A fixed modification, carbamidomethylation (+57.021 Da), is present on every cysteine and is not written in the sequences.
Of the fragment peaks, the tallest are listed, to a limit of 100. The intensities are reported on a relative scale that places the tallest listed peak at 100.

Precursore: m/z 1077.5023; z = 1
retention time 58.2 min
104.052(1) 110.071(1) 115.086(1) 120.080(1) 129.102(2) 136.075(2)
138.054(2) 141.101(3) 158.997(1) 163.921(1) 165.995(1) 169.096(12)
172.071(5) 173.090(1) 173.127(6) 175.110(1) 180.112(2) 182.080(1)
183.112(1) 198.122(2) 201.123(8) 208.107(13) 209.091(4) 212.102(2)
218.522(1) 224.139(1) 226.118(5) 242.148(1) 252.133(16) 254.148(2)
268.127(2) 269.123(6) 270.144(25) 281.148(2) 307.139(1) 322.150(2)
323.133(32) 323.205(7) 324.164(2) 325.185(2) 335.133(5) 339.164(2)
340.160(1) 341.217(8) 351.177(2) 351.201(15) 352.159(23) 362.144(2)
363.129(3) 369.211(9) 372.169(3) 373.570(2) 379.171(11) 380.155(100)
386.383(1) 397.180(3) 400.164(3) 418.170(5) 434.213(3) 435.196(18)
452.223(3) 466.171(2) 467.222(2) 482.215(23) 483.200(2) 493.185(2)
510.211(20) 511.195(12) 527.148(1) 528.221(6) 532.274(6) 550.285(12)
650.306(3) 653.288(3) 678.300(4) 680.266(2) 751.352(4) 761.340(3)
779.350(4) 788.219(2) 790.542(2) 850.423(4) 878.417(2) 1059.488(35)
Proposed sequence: QPNGMPATVY
Confidence: 99%
Calculated mass: 1076.4961 Da
Mass error: -1.0 ppm
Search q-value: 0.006
Protein match: Myelin-associated neurite-outgrowth inhibitor (FAM168B, A1KXE4)
Measured neutral mass: 1076.495 Da
Fragment ions: {"y1": 182.080, "y2": 281.148, "y5": 550.285, "b2": 226.118, "b3": 340.160, "b4": 397.180, "b5": 528.221, "y5-H2O": 532.274, "b5-H2O": 510.211, "b5-NH3": 511.195, "b7-H2O": 678.300, "b8-H2O": 779.350, "b9-H2O": 878.417, "a2": 198.122, "precursor-H2O": 1059.488, "int PAT-H2O": 252.133, "int PNG": 269.123, "int PAT": 270.144, "int PATV": 369.211, "int PNGM": 400.164, "M immonium": 104.052, "Y immonium": 136.075}

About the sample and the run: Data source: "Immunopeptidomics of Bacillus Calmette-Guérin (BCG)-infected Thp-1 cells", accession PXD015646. Experimental condition: organism: Homo sapiens infected with Mycobacterium bovis BCG; strain: THP-1; material: macrophage-like cells (PMA-differentiated); treatment: infection with BCG-GFP; extract: HLA class I-bound peptides (W6/32 immunoprecipitation); fraction: pooled odd HPLC fractions. Prep note: protease digestion skipped. Spectra from Orbitrap Fusion Lumos.